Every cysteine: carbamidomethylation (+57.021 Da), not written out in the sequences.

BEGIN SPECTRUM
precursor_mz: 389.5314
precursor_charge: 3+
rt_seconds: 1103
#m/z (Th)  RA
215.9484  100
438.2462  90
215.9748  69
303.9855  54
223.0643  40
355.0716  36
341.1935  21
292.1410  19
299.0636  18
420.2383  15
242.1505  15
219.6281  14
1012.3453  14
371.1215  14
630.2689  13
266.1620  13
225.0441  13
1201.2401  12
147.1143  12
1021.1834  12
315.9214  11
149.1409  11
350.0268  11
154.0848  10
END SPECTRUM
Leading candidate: LQESGDVPGHK [high]
Theoretical neutral mass: 1165.5728 Da
Precursor mass error: -0.3 ppm
Explained intensity: 33%
Cleavages seen: 5 of 10
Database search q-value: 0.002
Source protein: Protein lin-7 homolog (lin7a, A0A8M2BC73)
Taxon: Danio rerio
Neutral mass: 1165.572 Da
Matched peaks: 438.2462: y4; 341.1935: y3; 292.1410: int PGH; 420.2383: y4-18; 242.1505: b2; 219.6281: y4^2; 630.2689: b6; 266.1620: y2-18; 147.1143: y1

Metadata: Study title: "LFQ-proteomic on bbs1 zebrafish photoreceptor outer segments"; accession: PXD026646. The analysed material came from Danio rerio. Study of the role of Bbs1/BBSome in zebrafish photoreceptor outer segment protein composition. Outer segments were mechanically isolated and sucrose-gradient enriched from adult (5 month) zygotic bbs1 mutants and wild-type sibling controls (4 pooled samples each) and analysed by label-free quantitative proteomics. The sample: material: photoreceptor outer segments (retina); genotype: wild type sibling; time: adult, 5 months; extract: sucrose gradient enriched outer segments. Digestion enzyme: trypsin. Tandem mass spectra were obtained on Q Exactive HF by means of HCD fragmentation.